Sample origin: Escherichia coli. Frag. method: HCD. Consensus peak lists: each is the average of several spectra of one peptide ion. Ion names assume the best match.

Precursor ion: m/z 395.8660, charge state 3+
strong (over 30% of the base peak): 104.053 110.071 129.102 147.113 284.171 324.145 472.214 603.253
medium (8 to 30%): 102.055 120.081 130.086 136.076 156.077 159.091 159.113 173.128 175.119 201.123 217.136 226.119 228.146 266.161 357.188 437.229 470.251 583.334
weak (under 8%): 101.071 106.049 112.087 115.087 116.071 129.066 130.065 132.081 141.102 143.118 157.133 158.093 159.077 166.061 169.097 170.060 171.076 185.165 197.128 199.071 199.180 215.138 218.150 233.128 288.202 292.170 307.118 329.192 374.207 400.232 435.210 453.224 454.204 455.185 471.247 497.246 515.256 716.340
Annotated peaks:
mz,ion
102.055,immonium E
104.053,immonium M
110.071,immonium H
112.087,immonium R-NH3
129.102,y1-H2O
130.086,y1-NH3
147.113,y1
159.091,immonium W
228.146,b2
266.161,y2-H2O
284.171,y2
292.170,y4++
324.145,int. WH
329.192,a3
357.188,b3
437.229,int. LWH
453.224,y3-NH3
454.204,b4-H2O
455.185,b4-NH3
470.251,y3
471.247,y3 isotope
472.214,b4
583.334,y4
603.253,b5
716.340,b6
Interpretation: RAEN(+0.98)MLWHK
Estimated confidence: 0.99
Modified residues: deamidation on N4; Molecular formula: C52H80N16O14S; Protein: Bifunctional aldehyde-alcohol dehydrogenase AdhE (adhE, P0A9Q7); Protein's organism: Escherichia coli